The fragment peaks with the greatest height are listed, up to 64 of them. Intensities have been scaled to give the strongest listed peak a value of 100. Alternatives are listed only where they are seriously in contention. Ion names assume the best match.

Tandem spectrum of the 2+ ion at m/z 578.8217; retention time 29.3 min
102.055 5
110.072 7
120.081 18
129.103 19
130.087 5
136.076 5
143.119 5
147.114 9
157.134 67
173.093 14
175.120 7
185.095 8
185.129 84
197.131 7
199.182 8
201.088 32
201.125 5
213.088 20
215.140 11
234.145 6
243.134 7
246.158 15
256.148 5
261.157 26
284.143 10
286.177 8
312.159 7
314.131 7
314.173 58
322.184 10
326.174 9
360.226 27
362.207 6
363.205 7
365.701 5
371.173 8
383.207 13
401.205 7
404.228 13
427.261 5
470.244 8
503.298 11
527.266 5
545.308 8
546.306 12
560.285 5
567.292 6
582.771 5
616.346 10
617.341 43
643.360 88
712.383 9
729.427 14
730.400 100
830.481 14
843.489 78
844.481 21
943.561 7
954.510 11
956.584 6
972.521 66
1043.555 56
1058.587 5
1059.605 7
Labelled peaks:
mz,ion
730.400,y7
643.360,y6
185.129,b2
843.489,y8
157.134,a2
972.521,y9
314.173,b3
1043.555,y10
201.088,internal AE
360.226,y4
261.157,y3
129.103,y1-18
173.093,internal AE-28
546.306,y5
954.510,y9-18
215.140,internal EL-28
322.184,y6(2+)
284.143,internal PW
712.383,y7-18
147.114,y1
286.177,a3
371.173,internal SPW
470.244,internal SPWV
401.205,internal AELS
243.134,internal EL
427.261,b4
201.125,internal LS
130.087,y1-17
102.055,immonium E
365.701,y7(2+)
256.148,internal PW-28
Ranking: {"IAELSPWVGGK": 0.90}
Chemical formula: C54H85N13O15 | Calculated mass: 1155.6288 Da | Precursor mass error: +0.0 ppm | Intensity explained: 72% | Backbone bonds with an ion: 9 of 10 | From protein: DNA-binding response regulator (C3Y92_05430, A0A4P6HJR6) | Location: 217-227 | Measured neutral mass: 1155.629 Da | Order not shown by the fragments: none

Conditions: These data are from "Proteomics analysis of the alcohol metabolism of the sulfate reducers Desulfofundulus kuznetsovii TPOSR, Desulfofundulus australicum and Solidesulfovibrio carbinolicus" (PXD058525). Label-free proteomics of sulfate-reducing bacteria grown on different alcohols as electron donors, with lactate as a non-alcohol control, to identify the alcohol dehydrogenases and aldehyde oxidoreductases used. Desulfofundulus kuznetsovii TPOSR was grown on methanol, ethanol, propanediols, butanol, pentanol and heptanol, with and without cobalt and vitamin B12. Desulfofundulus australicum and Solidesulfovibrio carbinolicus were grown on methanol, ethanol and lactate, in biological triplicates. Experimental condition: material: cells; genotype: wild type; treatment: electron donor: methanol; dose: 20 mM; medium: sulfate basal medium with cobalt and vitamin B12; time: mid-exponential phase. Digested with trypsin. Spectra were recorded on Orbitrap Exploris 480 using HCD fragmentation.